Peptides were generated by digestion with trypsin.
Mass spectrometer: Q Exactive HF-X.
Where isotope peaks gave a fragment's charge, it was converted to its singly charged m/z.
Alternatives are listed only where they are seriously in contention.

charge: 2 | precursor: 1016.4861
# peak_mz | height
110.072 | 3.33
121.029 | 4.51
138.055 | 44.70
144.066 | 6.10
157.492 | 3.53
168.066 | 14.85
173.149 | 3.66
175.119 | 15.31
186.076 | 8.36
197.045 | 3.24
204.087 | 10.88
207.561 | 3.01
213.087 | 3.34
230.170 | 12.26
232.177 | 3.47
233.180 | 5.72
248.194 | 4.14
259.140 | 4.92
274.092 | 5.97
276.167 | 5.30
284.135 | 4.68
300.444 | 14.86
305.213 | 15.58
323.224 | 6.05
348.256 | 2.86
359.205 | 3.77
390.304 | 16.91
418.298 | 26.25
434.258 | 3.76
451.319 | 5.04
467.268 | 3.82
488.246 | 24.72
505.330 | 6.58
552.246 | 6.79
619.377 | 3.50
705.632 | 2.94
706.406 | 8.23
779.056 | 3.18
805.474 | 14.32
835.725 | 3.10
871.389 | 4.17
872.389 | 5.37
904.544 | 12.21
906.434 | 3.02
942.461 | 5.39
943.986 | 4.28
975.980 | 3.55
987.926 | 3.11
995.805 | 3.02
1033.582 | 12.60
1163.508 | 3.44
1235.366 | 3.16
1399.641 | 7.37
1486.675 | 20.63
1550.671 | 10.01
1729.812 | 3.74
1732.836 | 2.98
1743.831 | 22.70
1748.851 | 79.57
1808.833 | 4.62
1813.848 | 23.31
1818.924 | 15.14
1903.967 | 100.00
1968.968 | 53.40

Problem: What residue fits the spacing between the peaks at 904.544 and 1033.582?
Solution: A difference of 129.038 is observed; it matches glutamate (E), residue mass 129.043.

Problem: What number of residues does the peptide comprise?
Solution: Its length is 16 residues.

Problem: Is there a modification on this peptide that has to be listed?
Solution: Yes, modified as follows: a TMTpro tag on the N-terminus, oxidation on M9 and oxidation on M14.

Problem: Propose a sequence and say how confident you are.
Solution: [+304.2071]-ISGGSVVEM[+15.9949]QGDEM[+15.9949]TR, confident, 99%

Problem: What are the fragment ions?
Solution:
- y1, 175.12
- y2-NH3, 259.14
- y2, 276.17
- cleaved tag, 305.21
- y3-CH4SO, 359.21
- a1, 390.30
- b1, 418.30
- y4-CH4SO, 488.25
- b2, 505.33
- y4, 552.25
- b4, 619.38
- b5, 706.41
- b6, 805.47
- b7, 904.54
- b8, 1033.58
- y10-CH4SO, 1163.51
- y15-CH4SO, 1550.67

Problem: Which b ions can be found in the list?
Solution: b1, b2, b4, b5, b6, b7 and b8.

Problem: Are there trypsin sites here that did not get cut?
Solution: No missed sites.